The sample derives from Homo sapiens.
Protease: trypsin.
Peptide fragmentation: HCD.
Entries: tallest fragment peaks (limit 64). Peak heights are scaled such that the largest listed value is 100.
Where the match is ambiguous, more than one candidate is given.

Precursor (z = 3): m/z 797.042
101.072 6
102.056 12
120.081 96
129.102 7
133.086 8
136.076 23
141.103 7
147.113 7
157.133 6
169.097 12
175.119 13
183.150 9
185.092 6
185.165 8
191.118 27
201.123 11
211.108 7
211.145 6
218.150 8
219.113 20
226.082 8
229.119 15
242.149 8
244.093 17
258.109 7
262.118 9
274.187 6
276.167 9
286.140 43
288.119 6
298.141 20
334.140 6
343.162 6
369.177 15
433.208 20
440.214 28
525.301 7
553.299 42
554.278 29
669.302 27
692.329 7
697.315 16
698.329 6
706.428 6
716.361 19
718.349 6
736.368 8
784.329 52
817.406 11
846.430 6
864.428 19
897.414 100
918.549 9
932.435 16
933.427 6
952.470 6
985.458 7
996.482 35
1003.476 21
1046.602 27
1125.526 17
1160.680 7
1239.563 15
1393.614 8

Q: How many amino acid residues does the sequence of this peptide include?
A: The peptide is 21 residues long.

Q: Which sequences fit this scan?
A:
1. PAEAALYTDAFNEVIDDFMTR (confident, 99%)

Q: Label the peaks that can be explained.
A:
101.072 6 n/a
102.056 12 E immonium
120.081 96 F immonium
129.102 7 n/a
133.086 8 n/a
136.076 23 Y immonium
141.103 7 a2
147.113 7 n/a
157.133 6 n/a
169.097 12 b2
175.119 13 y1
183.150 9 n/a
185.092 6 n/a
185.165 8 n/a
191.118 27 internal AF-CO
201.123 11 internal EV-CO
211.108 7 internal EV-H2O
211.145 6 n/a
218.150 8 n/a
219.113 20 internal AF
226.082 8 internal NE-H2O
229.119 15 internal EV
242.149 8 n/a
244.093 17 internal NE
258.109 7 n/a
262.118 9 internal FN
274.187 6 n/a
276.167 9 y2
286.140 43 n/a
288.119 6 internal TDA
298.141 20 b3
334.140 6 internal DAF
343.162 6 internal NEV
369.177 15 b4
433.208 20 n/a
440.214 28 b5
525.301 7 a6
553.299 42 b6
554.278 29 y4
669.302 27 y5
692.329 7 n/a
697.315 16 n/a
698.329 6 n/a
706.428 6 n/a
716.361 19 b7
718.349 6 n/a
736.368 8 n/a
784.329 52 y6
817.406 11 b8
846.430 6 n/a
864.428 19 n/a
897.414 100 y7
918.549 9 n/a
932.435 16 b9
933.427 6 n/a
952.470 6 n/a
985.458 7 b10-H2O
996.482 35 y8
1003.476 21 b10
1046.602 27 n/a
1125.526 17 y9
1160.680 7 n/a
1239.563 15 y10
1393.614 8 b13

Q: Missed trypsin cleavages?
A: Zero missed sites.

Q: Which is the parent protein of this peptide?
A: Sterol 26-hydroxylase, mitochondrial (CYP27A1, Q02318), residues 168 to 188.

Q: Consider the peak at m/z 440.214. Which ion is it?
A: The peak at m/z 440.214 comes from b5, that is, the first 5 residues (PAEAA), charge 1+.

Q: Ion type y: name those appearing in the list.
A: y1, y2, y4, y5, y6, y7, y8, y9 and y10.